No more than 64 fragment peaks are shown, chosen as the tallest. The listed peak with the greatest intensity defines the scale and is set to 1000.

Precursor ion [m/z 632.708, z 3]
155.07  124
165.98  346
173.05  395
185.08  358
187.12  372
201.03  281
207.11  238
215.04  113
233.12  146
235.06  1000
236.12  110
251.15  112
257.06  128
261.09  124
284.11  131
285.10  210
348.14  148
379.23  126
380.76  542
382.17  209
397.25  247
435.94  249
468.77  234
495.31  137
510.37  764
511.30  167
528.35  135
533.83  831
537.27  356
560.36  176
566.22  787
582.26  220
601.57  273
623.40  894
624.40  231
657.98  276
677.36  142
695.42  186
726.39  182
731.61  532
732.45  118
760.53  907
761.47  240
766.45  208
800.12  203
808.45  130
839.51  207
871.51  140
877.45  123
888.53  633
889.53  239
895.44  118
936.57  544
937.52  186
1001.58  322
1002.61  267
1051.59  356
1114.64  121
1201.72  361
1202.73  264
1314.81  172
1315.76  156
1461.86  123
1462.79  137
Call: AEPHFLSILQHLLLVR[Label:13C(6)15N(4)]
Confidence in the match: near certain, 99%
Lower-ranked matches: none close
Mods: a heavy SILAC label on R16 | Chemical formula: C83[13C]6H144N20[15N]4O21 | Protein's organism: Homo sapiens
Peak identities: 173.05 a2, 185.08 y1, 201.03 b2, 284.11 y2, 348.14 b6^2, 379.23 y3-H2O, 380.76 y6^2, 397.25 y3, 510.37 y4, 511.30 y4 isotope, 533.83 y13^3, 566.22 y14^3, 582.26 b5, 601.57 y10^2, 623.40 y5, 624.40 y5 isotope, 657.98 y11^2, 677.36 b6-H2O, 695.42 b6, 731.61 y12^2, 760.53 y6, 761.47 y6 isotope, 800.12 y13^2, 839.51 y14-H2O^2, 871.51 y7-NH3, 877.45 b8-H2O, 888.53 y7, 889.53 y7 isotope, 895.44 b8, 1001.58 y8, 1114.64 y9, 1201.72 y10, 1202.73 y10 isotope, 1314.81 y11, 1315.76 y11 isotope, 1461.86 y12, 1462.79 y12 isotope

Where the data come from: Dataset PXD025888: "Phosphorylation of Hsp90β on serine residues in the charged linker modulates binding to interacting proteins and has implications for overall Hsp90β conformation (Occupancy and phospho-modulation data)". The sample was sourced from Homo sapiens. Data were collected on Orbitrap Fusion. Low-resolution MS/MS; allow 0.5 m/z on fragment masses.